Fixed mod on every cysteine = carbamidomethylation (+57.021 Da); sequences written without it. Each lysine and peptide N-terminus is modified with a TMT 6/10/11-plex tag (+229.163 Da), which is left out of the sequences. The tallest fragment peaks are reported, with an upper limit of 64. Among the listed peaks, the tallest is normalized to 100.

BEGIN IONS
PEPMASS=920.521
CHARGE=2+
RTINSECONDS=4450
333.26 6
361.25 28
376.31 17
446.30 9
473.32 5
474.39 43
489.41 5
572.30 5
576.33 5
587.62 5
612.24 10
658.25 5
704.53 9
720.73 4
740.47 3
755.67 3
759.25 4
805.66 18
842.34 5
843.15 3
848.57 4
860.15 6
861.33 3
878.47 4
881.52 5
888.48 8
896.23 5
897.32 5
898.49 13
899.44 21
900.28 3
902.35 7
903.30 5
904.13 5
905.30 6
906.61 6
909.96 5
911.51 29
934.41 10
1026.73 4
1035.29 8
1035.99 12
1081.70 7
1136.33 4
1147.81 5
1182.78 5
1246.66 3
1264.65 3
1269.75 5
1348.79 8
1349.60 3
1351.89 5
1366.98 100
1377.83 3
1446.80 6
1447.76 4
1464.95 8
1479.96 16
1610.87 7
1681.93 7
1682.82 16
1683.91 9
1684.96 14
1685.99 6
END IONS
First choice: MLPSTFETQSIK (firm, 99%)
Modified residues: only the fixed ones; Share of listed intensity explained: 60%; Bonds covered: 11 of 11; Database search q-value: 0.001
Ions assigned: 376.31 y(1); 489.41 y(2); 576.33 y(3); 704.53 y(4); 805.66 y(5); 934.41 y(6); 1081.70 y(7); 1182.78 y(8); 1269.75 y(9); 1366.98 y(10); 1479.96 y(11); 740.47 y(11)++; 361.25 b(1); 474.39 b(2); 906.61 b(6); 1264.65 b(9); 1351.89 b(10); 1464.95 b(11); 1348.79 y(10)-H2O; 888.48 b(6)-H2O; 1246.66 b(9)-H2O; 1446.80 b(11)-H2O; 333.26 a(1); 446.30 a(2); 911.51 precursor-H2O++; 1349.60 y(10)-H2O isotope

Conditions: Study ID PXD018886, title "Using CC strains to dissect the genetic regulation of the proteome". Material from Mus musculus was analysed. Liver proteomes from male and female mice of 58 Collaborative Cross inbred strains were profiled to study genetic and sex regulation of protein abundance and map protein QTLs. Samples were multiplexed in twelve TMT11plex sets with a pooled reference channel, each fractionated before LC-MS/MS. Conditions of this sample: material: liver; strain: Collaborative Cross inbred strains (mixed); mixed: 10 Collaborative Cross mice of both sexes plus pooled reference channel. Proteolysis: trypsin. Acquired on Orbitrap Fusion Lumos with CID. Expect fragment mass errors of up to 0.5 m/z.